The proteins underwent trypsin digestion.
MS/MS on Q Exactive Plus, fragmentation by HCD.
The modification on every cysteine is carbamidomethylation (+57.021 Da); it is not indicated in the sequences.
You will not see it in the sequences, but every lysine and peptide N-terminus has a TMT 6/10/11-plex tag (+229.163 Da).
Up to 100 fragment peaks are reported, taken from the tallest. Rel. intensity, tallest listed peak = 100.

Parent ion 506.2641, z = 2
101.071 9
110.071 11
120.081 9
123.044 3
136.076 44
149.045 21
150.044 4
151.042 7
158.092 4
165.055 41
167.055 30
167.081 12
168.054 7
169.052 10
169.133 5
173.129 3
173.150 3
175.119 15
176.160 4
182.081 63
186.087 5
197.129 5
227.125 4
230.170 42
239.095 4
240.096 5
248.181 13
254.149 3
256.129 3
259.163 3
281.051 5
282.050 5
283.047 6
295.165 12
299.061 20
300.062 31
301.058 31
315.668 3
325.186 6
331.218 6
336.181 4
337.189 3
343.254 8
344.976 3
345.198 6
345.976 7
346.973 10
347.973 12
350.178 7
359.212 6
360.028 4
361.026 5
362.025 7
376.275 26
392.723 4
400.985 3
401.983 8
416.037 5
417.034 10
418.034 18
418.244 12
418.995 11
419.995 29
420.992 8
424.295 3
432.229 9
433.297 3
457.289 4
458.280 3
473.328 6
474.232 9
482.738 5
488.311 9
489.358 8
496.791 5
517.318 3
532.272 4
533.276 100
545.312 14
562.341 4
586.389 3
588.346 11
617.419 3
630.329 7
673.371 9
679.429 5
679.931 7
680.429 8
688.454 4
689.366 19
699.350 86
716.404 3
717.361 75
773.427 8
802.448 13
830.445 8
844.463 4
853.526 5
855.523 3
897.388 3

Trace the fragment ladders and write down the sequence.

The precursor, m/z 506.2641 with charge state 2+, has neutral mass 1010.514 Da.

Beginning at a proton (1.007), read the b ions from the N-terminus:
b1 331.218: +330.211 = T with the terminal +229.16
b3 533.276: +202.058 = tentatively A + M, or D + S, order unknown
b4 630.329: +97.053 = P
b5 717.361: +87.032 = S
b6 830.445: +113.084 = L/I
Subtracting water and the last b ion from MH+: 163.07 = Y

Result: T{202.058}PSLY, incomplete where a mass is shown. L is written for L/I.

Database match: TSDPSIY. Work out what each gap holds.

202.058: SD, 202.059 by calculation
Its calculated mass is 1010.512 Da, and the precursor gives 1010.514.

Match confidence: secure
Annotated peaks:
136.076  imm(Y)
182.081  y1
230.170  whole tag
295.165  y2
331.218  b1
533.276  b3
630.329  b4
689.366  a5
699.350  b5-18
717.361  b5
802.448  a6
830.445  b6